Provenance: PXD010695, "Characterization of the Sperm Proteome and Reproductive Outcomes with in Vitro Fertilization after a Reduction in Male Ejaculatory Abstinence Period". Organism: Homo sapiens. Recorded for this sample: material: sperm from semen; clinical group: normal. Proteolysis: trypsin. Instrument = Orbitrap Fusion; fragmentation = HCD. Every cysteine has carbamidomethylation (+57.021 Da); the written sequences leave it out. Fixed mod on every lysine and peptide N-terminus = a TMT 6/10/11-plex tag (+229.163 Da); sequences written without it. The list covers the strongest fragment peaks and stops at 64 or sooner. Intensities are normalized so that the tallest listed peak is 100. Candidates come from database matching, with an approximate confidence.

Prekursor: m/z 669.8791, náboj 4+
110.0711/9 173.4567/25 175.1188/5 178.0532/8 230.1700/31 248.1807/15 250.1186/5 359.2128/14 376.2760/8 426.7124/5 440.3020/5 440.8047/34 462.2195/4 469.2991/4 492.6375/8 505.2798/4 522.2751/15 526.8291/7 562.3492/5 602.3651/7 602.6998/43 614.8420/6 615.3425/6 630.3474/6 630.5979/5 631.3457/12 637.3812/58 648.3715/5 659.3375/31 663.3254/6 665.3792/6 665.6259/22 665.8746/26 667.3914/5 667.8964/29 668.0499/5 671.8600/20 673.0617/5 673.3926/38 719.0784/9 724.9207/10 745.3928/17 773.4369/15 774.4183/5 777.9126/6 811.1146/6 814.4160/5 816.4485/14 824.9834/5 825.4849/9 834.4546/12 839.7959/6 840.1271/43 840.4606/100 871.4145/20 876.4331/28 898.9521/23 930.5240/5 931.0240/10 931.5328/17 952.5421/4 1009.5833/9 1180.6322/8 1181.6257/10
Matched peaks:
- 376.28: y1 +K
- 440.80: y3²⁺ +KF
- 526.83: y5²⁺ +GD
- 562.35: y6²⁺ +A
- 667.90: y8²⁺ +PN
- 724.92: y9²⁺ +N
- 602.70: y10³⁺ +K
- 1009.58: y12²⁺ +PD
- 673.39: y12³⁺
- 719.08: y13³⁺ +H
- 773.44: y14³⁺ +Y
- 359.21: b1 +E
- 522.28: b2 +Y
- 659.34: b3 +H
- 871.41: b5 +PD
- 614.84: b6²⁺ +K
- 671.86: b7²⁺ +N
- 898.95: b12²⁺
- 952.54: y11-NH3²⁺
- 631.35: a3
- 665.38: precursor-H2O⁴⁺
- 665.63: precursor-NH3⁴⁺
- 110.07: immonium H
- 230.17: tag ion
- 615.34: b6²⁺ 13C
- 665.87: precursor-NH3⁴⁺ 13C
Assignment: EYHPDKNPNAGDKFK 99%
Monoisotopic mass: 2675.4843 Da | Cleavages seen: 10 of 14 | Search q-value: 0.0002 | Species: Homo sapiens | Neutral mass: 2675.487 Da